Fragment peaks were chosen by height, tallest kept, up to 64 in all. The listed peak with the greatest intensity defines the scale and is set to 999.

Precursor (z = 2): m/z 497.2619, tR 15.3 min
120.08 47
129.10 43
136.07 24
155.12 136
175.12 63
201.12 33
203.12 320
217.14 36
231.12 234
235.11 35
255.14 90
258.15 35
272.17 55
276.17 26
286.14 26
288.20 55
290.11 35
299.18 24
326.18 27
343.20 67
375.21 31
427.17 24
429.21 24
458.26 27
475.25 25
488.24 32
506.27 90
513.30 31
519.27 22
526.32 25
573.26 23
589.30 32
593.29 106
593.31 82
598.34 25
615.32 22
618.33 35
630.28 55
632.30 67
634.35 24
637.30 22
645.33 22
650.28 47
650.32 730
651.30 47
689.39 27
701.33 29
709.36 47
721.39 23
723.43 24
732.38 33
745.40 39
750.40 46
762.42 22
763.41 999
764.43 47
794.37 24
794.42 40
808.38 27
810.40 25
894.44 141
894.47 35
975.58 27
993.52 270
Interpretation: VMLGSYAPR
Estimated probability: 99%
Not ruled out: nothing close
PTMs: none
Elemental formula: C44H72N12O12S
Monoisotopic mass: 992.5113 Da
Mass error: -2.1 ppm
Matched intensity: 65%
Backbone bonds with an ion: 7 of 8
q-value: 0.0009
Neutral mass: 992.509 Da
Annotation: 763.41 is y7 | 650.32 is y6 | 203.12 is a2 | 993.52 is precursor | 231.12 is b2 | 894.44 is y8 | 506.27 is y4 | 255.14 is y2-17 | 593.31 is y5 | 175.12 is y1 | 272.17 is y2 | 745.40 is y7-18 | 235.11 is internal-YA | 488.24 is b5 | 326.18 is y3-17 | 136.07 is Y immonium

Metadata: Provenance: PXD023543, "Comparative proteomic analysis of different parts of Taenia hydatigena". The sample derives from Taenia hydatigena. The study compares the proteomes of two parts of the larval cyst (Cysticercus tenuicollis) of the canine tapeworm Taenia hydatigena: the scolex (CS) and the cyst without the scolex (CWS). The cysts were collected from the mesentery of slaughtered sheep and profiled by label-free LC-MS/MS, with selected proteins validated by Western blotting. The digest was prepared with trypsin. MS used: TripleTOF 5600.